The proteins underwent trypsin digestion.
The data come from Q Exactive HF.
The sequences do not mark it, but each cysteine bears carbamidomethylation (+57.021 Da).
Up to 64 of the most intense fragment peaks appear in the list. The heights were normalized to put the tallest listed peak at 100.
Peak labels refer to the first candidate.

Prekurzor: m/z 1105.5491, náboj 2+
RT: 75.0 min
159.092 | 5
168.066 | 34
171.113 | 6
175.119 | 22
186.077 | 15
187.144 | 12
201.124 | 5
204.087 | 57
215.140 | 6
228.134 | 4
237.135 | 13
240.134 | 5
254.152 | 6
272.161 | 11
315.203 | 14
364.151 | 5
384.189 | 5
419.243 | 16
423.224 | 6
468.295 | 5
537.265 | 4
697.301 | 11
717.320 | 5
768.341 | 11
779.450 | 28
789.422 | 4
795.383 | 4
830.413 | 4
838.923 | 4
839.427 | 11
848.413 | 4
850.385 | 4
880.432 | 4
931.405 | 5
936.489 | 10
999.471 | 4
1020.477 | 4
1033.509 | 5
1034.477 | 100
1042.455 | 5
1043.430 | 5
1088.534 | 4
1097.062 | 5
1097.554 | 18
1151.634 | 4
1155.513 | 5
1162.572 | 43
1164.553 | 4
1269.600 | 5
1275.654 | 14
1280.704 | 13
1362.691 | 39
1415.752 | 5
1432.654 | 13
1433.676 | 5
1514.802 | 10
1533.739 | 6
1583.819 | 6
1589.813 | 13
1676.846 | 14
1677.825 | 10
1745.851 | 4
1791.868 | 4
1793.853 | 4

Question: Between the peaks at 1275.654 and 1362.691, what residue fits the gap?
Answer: For a gap of 87.037, the match is serine (S), with residue mass 87.032.

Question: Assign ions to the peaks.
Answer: 175.119 = y1 +R; 419.243 = y3 +LM; 850.385 = y7; 1034.477 = y9 +PS; 1162.572 = y10 +K; 1275.654 = y11 +I; 1362.691 = y12 +S; 1589.813 = y15 +GGI; 171.113 = b2 +GI; 272.161 = b3 +T; 848.413 = b9; 1676.846 = b17; 838.923 = b17²⁺; 1791.868 = b18 +D; 254.152 = b3-H2O; 717.320 = b8-H2O; 830.413 = b9-H2O; 187.144 = internal IT-CO; 201.124 = internal IS; 215.140 = internal IT; 228.134 = internal GGI; 364.151 = internal TFD

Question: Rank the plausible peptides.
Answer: GITFDSGGISIKPSANMDLMR
ID confidence: confident

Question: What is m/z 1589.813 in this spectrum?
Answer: That's y15 at m/z 1589.813, in other words the last 15 residues (GGISIKPSANMDLMR), charge 1+.

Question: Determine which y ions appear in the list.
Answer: y1, y3, y7, y9, y10, y11, y12 and y15.

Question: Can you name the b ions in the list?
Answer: b2, b3, b9, b17 and b18.